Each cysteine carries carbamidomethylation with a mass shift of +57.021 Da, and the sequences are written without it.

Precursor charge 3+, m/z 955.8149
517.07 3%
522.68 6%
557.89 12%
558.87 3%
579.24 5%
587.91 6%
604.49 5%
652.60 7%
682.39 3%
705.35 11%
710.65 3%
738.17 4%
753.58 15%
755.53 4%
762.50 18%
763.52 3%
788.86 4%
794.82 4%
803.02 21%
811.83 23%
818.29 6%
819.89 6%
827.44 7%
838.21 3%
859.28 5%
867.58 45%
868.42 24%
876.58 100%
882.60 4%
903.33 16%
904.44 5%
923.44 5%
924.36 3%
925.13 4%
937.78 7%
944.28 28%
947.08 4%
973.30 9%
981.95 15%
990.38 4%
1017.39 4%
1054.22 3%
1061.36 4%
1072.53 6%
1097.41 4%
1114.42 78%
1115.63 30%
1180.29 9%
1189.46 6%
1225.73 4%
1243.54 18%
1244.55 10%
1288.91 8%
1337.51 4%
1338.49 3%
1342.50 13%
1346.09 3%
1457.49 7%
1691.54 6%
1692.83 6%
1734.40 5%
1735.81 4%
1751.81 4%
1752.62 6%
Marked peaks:
mz,ion
705.35,y(6)
903.33,y(8) +PT
1017.39,y(9) +N
1114.42,y(10) +P
557.89,y(10)²⁺
1243.54,y(11) +E
1342.50,y(12) +V
1457.49,y(13) +D
1691.54,y(15) +FS
827.44,b(7)
990.38,b(8) +Y
1061.36,b(9) +A
587.91,b(10)²⁺ +I
762.50,b(13)²⁺ +FSD
811.83,b(14)²⁺ +V
1751.81,b(15) +E
876.58,b(15)²⁺
925.13,b(16)²⁺ +P
981.95,b(17)²⁺ +N
1346.09,b(24)²⁺
1097.41,y(10)-NH3
803.02,b(14)-H2O²⁺
867.58,b(15)-H2O²⁺
904.44,y(8) iso1
1244.55,y(11) iso1
Assignment: QRNNKVSYAIFSDVEPNPTTDTVNR 99%
Modifications: none; Molecular formula: C122H193N37O43; Monoisotopic mass: 2864.4053 Da; Precursor mass error: +6.1 ppm; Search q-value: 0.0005; Taxon: Trichococcus patagoniensis; Observed mass: 2864.423 Da; Residues the ladder does not order: Q1-S7, F11-S12, P18-T19, T20-N24

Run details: Material from Trichococcus patagoniensis was analysed. Sample details: strain: DSM 18806T; material: cells; treatment: growth at 30 °C; extract: French press lysate, in-gel tryptic digest; fraction: gel slice a. Proteins were proteolysed with trypsin. The instrument in this experiment was LTQ Orbitrap; ions were fragmented by CID. Fragment m/z values are accurate only to about 0.5.